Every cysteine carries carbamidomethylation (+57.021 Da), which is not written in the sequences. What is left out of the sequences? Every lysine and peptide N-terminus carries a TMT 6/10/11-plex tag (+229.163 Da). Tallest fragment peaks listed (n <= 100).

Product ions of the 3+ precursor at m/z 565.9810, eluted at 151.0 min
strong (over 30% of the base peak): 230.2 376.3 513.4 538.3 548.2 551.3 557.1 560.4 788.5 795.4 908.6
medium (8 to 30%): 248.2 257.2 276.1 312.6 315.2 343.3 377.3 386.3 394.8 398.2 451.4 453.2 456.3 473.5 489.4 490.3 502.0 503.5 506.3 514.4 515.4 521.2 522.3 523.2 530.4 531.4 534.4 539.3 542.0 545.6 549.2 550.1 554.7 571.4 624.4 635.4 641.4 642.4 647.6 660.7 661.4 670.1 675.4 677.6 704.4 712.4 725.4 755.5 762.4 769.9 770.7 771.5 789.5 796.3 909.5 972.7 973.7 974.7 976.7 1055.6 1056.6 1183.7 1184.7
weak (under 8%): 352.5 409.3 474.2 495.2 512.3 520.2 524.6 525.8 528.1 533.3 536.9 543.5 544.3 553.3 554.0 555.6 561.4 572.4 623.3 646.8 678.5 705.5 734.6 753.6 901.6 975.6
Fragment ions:
376.3,y1
513.4,y2
641.4,y3
788.5,y4
394.8,y4^2
901.6,y5
451.4,y5^2
531.4,y6^2
677.6,y8^2
343.3,b1
506.3,b2
635.4,b3
795.4,b4
398.2,b4^2
908.6,b5
1055.6,b6
1183.7,b7
771.5,y4-17
315.2,a1
560.4,precursor-18^3
377.3,y1 iso1
514.4,y2 iso1
789.5,y4 iso1
796.3,b4 iso1
909.5,b5 iso1
1056.6,b6 iso1
1184.7,b7 iso1
Leading candidate: LYECLFQHK [0.99]
Modified residues: only the fixed ones | Elemental formula: C73[13C]8H124N16[15N]2O19S | Calculated mass: 1694.9220 Da | Mass error: -0.5 ppm | Matched intensity: 41% | Backbone bonds with an ion: 8 of 8 | Protein: Glutamine--tRNA ligase (Qars1, Q8BML9) | Residues: 691-699 | Species: Mus musculus | Observed mass: 1694.921 Da

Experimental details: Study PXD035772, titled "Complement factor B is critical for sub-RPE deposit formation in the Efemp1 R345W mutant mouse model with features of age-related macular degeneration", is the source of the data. Organism(s): Mus musculus. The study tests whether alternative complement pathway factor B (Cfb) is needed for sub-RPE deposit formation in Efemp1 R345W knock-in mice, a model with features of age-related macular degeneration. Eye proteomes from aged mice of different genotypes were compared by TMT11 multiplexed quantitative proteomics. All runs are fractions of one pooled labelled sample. Proteolysis was carried out with trypsin. Spectra were recorded on Orbitrap Fusion Lumos using CID fragmentation. Fragment masses are of low resolution, good to about 0.5 m/z.